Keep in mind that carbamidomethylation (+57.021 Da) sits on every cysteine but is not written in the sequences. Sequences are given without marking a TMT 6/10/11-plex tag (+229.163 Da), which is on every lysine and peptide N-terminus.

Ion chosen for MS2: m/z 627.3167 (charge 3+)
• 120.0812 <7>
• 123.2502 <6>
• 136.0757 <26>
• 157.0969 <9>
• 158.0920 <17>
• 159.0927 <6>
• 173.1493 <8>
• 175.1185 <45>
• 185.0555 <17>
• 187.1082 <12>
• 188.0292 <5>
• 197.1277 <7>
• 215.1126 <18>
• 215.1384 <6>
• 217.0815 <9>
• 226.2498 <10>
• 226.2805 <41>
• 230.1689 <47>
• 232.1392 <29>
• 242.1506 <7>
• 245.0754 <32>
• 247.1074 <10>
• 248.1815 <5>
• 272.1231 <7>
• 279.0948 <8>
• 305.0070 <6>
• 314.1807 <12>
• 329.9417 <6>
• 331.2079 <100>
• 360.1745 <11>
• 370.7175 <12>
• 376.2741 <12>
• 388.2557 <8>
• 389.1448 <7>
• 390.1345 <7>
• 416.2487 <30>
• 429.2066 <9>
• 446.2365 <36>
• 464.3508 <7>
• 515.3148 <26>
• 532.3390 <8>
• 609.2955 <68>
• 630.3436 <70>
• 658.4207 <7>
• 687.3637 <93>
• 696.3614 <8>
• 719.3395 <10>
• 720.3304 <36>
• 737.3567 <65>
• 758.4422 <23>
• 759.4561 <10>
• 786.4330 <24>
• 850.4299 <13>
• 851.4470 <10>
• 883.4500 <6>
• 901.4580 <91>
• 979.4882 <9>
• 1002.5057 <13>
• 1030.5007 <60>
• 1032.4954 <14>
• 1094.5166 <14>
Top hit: WVDGVDEIQYDVGR - 0.99
Chemical formula: C81[13C]4H127N20[15N]O27; Calculated monoisotopic mass: 1878.9315 Da; Share of listed intensity explained: 80%; Bonds covered: 13 of 13; Protein: Syntaxin-16 (STX16, O14662); Neutral mass: 1878.928 Da; Order taken from the database: none
Marked peaks: y1 = 175.1185, y2 = 232.1392, y3 = 331.2079, y4 = 446.2365, y5 = 609.2955, y6 = 737.3567, y8 = 979.4882, y9 = 1094.5166, b1 = 416.2487, b2 = 515.3148, b3 = 630.3436, b4 = 687.3637, b5 = 786.4330, b6 = 901.4580, b7 = 1030.5007, y1-17 = 158.0920, y2-17 = 215.1126, y3-17 = 314.1807, y4-17 = 429.2066, y6-18 = 719.3395, y6-17 = 720.3304, y6-18(2+) = 360.1745, b6-18 = 883.4500, a1 = 388.2557, a5 = 758.4422, a7 = 1002.5057, GV internal = 157.0969, DE-28 internal = 217.0815, IQ internal = 242.1506, DE internal = 245.0754, VDG internal = 272.1231, YD internal = 279.0948, immonium Y = 136.0757, immonium W = 159.0927, intact tag = 230.1689

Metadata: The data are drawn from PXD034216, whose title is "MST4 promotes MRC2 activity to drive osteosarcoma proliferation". Sample origin: Homo sapiens. Recorded for this sample: strain: SaOS-2; material: osteosarcoma cells; tmt mix: MST4 overexpression and empty vector control, three replicates each. Proteolysis was carried out with trypsin. Tandem mass spectra were obtained on Orbitrap Fusion by means of HCD fragmentation.